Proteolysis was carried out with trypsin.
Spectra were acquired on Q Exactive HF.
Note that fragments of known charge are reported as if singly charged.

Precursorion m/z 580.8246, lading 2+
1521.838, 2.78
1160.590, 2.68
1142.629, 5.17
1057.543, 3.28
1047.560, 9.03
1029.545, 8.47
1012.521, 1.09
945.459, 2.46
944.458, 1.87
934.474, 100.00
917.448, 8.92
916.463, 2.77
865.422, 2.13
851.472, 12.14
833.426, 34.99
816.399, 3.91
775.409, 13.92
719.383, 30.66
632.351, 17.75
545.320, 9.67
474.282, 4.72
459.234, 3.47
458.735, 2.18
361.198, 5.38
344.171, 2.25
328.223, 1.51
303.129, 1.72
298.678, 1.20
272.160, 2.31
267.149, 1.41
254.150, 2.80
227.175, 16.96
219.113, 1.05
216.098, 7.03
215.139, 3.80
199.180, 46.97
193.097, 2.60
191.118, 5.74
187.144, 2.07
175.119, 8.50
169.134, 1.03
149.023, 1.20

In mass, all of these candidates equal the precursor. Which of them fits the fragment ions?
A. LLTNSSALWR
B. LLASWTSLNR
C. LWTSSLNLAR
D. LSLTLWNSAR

LLTNSSALWR, labeled A. b and y ions matched: 11 for A, 4 for B, 2 for C and 2 for D.

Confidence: 0.99
Explained peaks: 175.119 y1, 361.198 y2, 474.282 y3, 545.320 y4, 632.351 y5, 719.383 y6, 833.426 y7, 934.474 y8, 1047.560 y9, 227.175 b2, 328.223 b3, 344.171 y2-NH3, 816.399 y7-NH3, 916.463 y8-H2O, 917.448 y8-NH3, 458.735 y8-H2O²⁺, 1029.545 y9-H2O, 199.180 a2, 187.144 internal-LT-CO, 215.139 internal-LT, 216.098 internal-TN, 254.150 internal-SAL-H2O, 272.160 internal-SAL, 303.129 internal-TNS